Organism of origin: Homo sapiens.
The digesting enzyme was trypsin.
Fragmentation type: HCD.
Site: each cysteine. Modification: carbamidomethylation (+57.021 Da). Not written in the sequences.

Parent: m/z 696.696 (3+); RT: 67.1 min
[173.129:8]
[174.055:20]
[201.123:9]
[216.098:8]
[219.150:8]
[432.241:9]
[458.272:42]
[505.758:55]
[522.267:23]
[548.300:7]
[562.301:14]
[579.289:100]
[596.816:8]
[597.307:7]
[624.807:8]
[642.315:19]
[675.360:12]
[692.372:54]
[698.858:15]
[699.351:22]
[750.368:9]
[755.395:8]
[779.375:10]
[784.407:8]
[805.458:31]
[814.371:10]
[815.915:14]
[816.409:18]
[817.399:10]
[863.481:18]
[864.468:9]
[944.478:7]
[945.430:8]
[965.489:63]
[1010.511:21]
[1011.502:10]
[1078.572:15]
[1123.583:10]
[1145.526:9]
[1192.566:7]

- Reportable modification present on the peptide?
  Yes, the peptide has oxidation on M9.

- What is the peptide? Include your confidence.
  LSTRPPPNM[Oxidation]ICLLGPSYR
Confidence in the match: secure

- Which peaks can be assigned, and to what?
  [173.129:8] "a(2)"
[174.055:20] "n/a"
[201.123:9] "b(2)"
[216.098:8] "n/a"
[219.150:8] "n/a"
[432.241:9] "b(8)^2"
[458.272:42] "b(4)"
[505.758:55] "b(9)^2"
[522.267:23] "y(4)"
[548.300:7] "n/a"
[562.301:14] "b(10)^2"
[579.289:100] "y(5)"
[596.816:8] "n/a"
[597.307:7] "n/a"
[624.807:8] "n/a"
[642.315:19] "b(11)^2"
[675.360:12] "precursor-CH4SO^3"
[692.372:54] "y(6)"
[698.858:15] "b(12)^2"
[699.351:22] "n/a"
[750.368:9] "n/a"
[755.395:8] "b(13)^2"
[779.375:10] "n/a"
[784.407:8] "n/a"
[805.458:31] "y(7)"
[814.371:10] "n/a"
[815.915:14] "y(14)^2"
[816.409:18] "n/a"
[817.399:10] "n/a"
[863.481:18] "b(8)"
[864.468:9] "n/a"
[944.478:7] "y(16)^2"
[945.430:8] "n/a"
[965.489:63] "y(8)"
[1010.511:21] "b(9)"
[1011.502:10] "n/a"
[1078.572:15] "y(9)"
[1123.583:10] "b(10)"
[1145.526:9] "n/a"
[1192.566:7] "n/a"

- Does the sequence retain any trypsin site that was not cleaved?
  Count: 0.

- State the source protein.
  Bromodomain-containing protein 7 (BRD7, Q9NPI1), residues 564 to 581.

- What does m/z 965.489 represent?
  The peak at m/z 965.489 is the ion y(8), which here means the last 8 residues (CLLGPSYR), charge 1+.

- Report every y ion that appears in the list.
  y4, y5, y6, y7, y8, y9, y14 and y16.